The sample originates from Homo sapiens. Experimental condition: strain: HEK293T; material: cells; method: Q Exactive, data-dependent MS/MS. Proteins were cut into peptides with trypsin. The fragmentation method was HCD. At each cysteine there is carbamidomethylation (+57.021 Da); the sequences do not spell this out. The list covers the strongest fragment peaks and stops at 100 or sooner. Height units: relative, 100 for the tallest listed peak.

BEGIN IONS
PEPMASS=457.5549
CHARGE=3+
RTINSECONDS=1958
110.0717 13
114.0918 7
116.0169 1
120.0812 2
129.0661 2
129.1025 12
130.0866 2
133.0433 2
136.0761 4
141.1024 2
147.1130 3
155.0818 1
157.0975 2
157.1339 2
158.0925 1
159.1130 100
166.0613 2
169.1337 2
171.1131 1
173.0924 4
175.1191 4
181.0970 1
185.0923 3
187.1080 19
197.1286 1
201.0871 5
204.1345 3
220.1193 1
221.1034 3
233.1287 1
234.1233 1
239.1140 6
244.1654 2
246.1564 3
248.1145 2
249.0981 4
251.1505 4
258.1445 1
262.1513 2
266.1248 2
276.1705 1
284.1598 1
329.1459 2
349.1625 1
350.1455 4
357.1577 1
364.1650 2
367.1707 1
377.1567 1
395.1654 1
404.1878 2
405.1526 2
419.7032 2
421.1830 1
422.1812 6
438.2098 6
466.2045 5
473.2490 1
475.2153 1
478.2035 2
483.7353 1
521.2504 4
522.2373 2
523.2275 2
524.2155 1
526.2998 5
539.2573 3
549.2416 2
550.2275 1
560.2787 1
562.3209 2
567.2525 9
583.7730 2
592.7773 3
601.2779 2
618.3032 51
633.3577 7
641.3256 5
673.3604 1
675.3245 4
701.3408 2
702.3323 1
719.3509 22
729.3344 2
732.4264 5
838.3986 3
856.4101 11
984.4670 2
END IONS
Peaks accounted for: 175.1191 = y1, 262.1513 = y2, 422.1812 = y3, 521.2504 = y4, 618.3032 = y5, 719.3509 = y6, 856.4101 = y7, 984.4670 = y8, 592.7773 = y10 2+, 187.1080 = b2, 258.1445 = b3, 158.0925 = y1-NH3, 405.1526 = y3-NH3, 601.2779 = y5-NH3, 701.3408 = y6-H2O, 838.3986 = y7-H2O, 419.7032 = y7-H2O 2+, 483.7353 = y8-H2O 2+, 583.7730 = y10-H2O 2+, 159.1130 = a2, 169.1337 = internal-PV-CO, 171.1131 = internal-VA, 173.0924 = internal-AE-CO, 197.1286 = internal-PV, 201.0871 = internal-AE, 221.1034 = internal-HT-H2O, 239.1140 = internal-HT, 266.1248 = internal-QH, 329.1459 = internal-AEQ, 349.1625 = internal-QHT-H2O, 357.1577 = internal-PVC, 367.1707 = internal-QHT, 377.1567 = internal-EQH-H2O, 395.1654 = internal-EQH, 466.2045 = internal-AEQH, 110.0717 = imm. H, 133.0433 = imm. C(cam)
Candidates, best first:
1. SVAEQHTPVCSR (99%)
Molecular formula: C55H91N19O20S
Calculated monoisotopic mass: 1369.6408 Da
Precursor error: +1.5 ppm
Cleavages seen: 10 of 11
From protein: Histone-lysine N-methyltransferase 2D (KMT2D, O14686)
Protein's organism: Homo sapiens
Measured neutral mass: 1369.643 Da